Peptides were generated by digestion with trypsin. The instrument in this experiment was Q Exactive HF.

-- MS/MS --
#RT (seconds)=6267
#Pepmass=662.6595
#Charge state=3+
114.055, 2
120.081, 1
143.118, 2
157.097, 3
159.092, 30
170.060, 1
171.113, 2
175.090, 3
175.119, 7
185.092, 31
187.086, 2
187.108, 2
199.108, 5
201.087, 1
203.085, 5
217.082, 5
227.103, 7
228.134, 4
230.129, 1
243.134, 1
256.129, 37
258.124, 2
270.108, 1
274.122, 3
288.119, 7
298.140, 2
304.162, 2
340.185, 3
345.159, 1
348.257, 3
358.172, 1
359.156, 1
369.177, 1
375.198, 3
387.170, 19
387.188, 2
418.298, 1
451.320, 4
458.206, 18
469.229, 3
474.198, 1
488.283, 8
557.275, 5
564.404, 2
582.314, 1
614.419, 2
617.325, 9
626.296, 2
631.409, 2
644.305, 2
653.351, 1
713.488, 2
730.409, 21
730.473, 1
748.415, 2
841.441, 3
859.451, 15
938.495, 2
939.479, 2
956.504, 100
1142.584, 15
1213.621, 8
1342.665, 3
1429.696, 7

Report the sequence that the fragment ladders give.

The precursor, m/z 662.6595 with charge state 3+, has neutral mass 1984.957 Da.

y series, read from the C-terminus, beginning at water plus a proton (19.018):
y1 175.119: +156.101 = R
y2 304.162: +129.043 = E
y3 375.198: +71.036 = A
y4 488.283: +113.085 = L/I
y5 617.325: +129.042 = E
y6 730.409: +113.084 = L/I
y7 859.451: +129.042 = E
y8 956.504: +97.053 = P
y9 1142.584: +186.080 = W
y10 1213.621: +71.037 = A
y11 1342.665: +129.044 = E
y12 1429.696: +87.031 = S
From the final y ion to the full peptide (MH+): 556.27 = unidentified residues

b ions, from the N-terminus, starting at a proton (1.007):
b1 114.055: +113.048 = A with the terminal +42.01
b2 185.092: +71.037 = A
b3 256.129: +71.037 = A
b4 387.170: +131.041 = M
b5 458.206: +71.036 = A
b6 557.275: +99.069 = V
b7 644.305: +87.030 = S

Result: [Acetyl]-AAAMAVSEAWPELELAER, 1984.956 Da (calculated). Note that the steps do not separate L from I.

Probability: 0.99
Explained peaks: b1 114.06 | internal-AV-CO 143.12 | a2 157.10 | imm(W) 159.09 | internal-AV 171.11 | internal-AM-CO 175.09 | y1 175.12 | b2 185.09 | internal-VS 187.11 | internal-PE-CO 199.11 | internal-EA 201.09 | internal-AM 203.09 | internal-SE 217.08 | internal-PE 227.10 | a3 228.13 | internal-AW-CO 230.13 | internal-EL 243.13 | b3 256.13 | internal-AW 258.12 | internal-SEA-H2O 270.11 | internal-AAM 274.12 | internal-SEA 288.12 | y2 304.16 | internal-PEL 340.19 | internal-AAMA 345.16 | y3-NH3 358.17 | y3 375.20 | b4 387.17 | internal-AVSE 387.19 | b5 458.21 | internal-PELE 469.23 | internal-SEAW 474.20 | y4 488.28 | b6 557.28 | internal-PELEL 582.31 | y5 617.33 | b7-H2O 626.30 | b7 644.31 | internal-PELELA 653.35 | y6 730.41 | y7-H2O 841.44 | y7 859.45 | y8-H2O 938.50 | y8-NH3 939.48 | y8 956.50 | y9 1142.58 | y10 1213.62 | y11 1342.67 | y12 1429.70